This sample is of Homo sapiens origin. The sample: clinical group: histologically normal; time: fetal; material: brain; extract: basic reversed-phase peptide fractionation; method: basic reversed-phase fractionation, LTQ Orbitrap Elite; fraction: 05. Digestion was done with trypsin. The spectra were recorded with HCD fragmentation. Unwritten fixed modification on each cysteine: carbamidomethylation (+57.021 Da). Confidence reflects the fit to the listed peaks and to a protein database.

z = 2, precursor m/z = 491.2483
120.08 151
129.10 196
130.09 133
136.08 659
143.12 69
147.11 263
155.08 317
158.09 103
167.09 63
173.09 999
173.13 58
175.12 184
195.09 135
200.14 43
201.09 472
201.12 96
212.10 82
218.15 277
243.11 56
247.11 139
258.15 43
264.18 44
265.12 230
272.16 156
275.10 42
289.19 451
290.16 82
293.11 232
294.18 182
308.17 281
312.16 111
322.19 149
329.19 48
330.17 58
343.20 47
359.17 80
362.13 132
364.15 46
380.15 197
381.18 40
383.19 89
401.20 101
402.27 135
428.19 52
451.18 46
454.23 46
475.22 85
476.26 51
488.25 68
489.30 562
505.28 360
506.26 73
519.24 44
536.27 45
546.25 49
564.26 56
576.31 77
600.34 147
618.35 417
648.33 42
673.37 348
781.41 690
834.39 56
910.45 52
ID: AQ[Deamidated]YESLAAK
Confidence in the match: 0.80
Other candidates: AQ[Deamidated]YESIAAK [0.20]
The I/L forms fit the peaks equally well.
Fragment assignments for the leading candidate: y1-H2O (129.10), y1-NH3 (130.09), imm. Y (136.08), y1 (147.11), a2 (173.09), y2-H2O (200.14), b2 (201.09), y2-NH3 (201.12), y2 (218.15), internal Q[Deamidated]Y-CO (265.12), y3-NH3 (272.16), y3 (289.19), internal Q[Deamidated]Y (293.11), internal ESL-H2O (312.16), internal ESL (330.17), internal SLAA (343.20), internal YES-H2O (362.13), b3 (364.15), internal YES (380.15), internal ESLA (401.20), y4 (402.27), y5 (489.30), y6-H2O (600.34), y6 (618.35), y7 (781.41), y8 (910.45)